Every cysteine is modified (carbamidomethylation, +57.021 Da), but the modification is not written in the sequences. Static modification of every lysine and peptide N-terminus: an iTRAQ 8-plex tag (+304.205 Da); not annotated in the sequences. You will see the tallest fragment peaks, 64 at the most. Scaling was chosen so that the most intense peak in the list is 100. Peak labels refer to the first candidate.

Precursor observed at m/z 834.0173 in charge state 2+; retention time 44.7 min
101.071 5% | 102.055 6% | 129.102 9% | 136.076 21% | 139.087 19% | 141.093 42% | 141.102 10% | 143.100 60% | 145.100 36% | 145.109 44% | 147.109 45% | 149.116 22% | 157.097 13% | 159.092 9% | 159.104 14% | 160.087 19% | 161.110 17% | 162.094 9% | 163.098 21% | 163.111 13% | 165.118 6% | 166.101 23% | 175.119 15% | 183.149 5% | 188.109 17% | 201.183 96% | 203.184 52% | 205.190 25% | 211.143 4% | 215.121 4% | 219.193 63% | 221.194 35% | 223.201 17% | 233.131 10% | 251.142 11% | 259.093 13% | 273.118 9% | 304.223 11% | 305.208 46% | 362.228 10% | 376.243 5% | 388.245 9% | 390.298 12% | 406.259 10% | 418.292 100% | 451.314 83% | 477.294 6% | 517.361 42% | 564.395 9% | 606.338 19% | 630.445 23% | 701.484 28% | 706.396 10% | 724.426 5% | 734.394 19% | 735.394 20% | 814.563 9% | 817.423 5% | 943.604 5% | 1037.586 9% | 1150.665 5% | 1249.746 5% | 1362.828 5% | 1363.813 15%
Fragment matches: 451.314 is y1 +K, 564.395 is y2 +L, 724.426 is y3 +C, 1037.586 is y6 +AIE, 1150.665 is y7 +L, 1249.746 is y8 +V, 418.292 is b1 +L, 517.361 is b2 +V, 630.445 is b3 +L, 701.484 is b4 +A, 814.563 is b5 +I, 943.604 is b6 +E, 390.298 is a1, 102.055 is E immonium, 305.208 is intact tag
Candidates, best first:
1) LVLAIECLK (prob. 99%)
Theoretical neutral mass: 1666.0313 Da
Mass error: -6.7 ppm
Protein match: Aldehyde-alcohol dehydrogenase (MAE_49340, B0JW13)
Location: 793-801
Taxon: Microcystis aeruginosa
Observed mass: 1666.020 Da

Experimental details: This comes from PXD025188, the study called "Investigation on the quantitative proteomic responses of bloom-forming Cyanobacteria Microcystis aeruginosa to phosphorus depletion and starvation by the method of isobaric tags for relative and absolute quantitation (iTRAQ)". The sample is from Microcystis aeruginosa. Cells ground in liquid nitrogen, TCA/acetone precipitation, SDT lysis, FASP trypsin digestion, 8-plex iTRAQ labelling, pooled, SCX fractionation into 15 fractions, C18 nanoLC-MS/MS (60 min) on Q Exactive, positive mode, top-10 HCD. The sample: strain: FACHB-905; material: cells; medium: BG-11 with varied phosphorus; time: 7 days; mixed conditions: phosphorus 5.4 mg/L (2 replicates), 0.054 mg/L (3 replicates), 0 mg/L (3 replicates); fraction: SCX fraction 5. Digested with trypsin. The instrument in this experiment was Q Exactive HF; ions were fragmented by HCD.